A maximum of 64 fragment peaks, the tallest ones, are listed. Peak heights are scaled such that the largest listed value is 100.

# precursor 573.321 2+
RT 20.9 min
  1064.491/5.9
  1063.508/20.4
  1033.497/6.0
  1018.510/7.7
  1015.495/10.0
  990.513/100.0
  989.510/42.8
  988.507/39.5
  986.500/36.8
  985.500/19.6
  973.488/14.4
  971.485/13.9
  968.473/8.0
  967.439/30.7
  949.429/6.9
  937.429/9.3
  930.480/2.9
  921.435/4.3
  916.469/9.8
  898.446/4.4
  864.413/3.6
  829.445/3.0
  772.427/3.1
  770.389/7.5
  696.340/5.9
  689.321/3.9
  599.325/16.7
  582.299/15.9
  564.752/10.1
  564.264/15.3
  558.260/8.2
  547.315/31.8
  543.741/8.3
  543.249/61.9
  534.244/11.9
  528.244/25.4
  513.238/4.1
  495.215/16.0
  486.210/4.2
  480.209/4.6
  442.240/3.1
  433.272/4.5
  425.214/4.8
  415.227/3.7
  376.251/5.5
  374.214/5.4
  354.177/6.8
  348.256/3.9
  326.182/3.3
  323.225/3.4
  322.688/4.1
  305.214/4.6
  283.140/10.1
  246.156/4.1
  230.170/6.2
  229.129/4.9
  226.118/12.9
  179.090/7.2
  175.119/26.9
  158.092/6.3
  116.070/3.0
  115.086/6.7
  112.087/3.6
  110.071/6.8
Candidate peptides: {"[+304.2071]-AGNPQGAAR": "confident, 99%"}
PTMs: a TMTpro tag on the N-terminus
Monoisotopic mass: 1144.6274 Da
Intensity explained: 19%
Bonds covered: 7 of 8
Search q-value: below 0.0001
Species: Mus musculus
Measured neutral mass: 1144.627 Da
Assignments:
mz,ion
112.087,immonium R-NH3
158.092,y1-NH3
175.119,y1
229.129,y2-NH3
246.156,y2
305.214,intact tag
348.256,a1
374.214,y4
376.251,b1
433.272,b2
547.315,b3
582.299,y6-NH3
599.325,y6
696.340,y7-NH3
770.389,y8
772.427,b5
829.445,b6

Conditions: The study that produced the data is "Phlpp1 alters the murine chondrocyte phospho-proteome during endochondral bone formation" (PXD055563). The sample was prepared from Mus musculus. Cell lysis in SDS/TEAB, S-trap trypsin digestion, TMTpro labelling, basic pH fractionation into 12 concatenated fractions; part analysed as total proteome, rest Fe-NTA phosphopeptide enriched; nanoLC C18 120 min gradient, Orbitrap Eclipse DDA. The sample: material: chondrocytes; extract: total protein (unenriched); fraction: 06. Proteins were subjected to digestion with trypsin.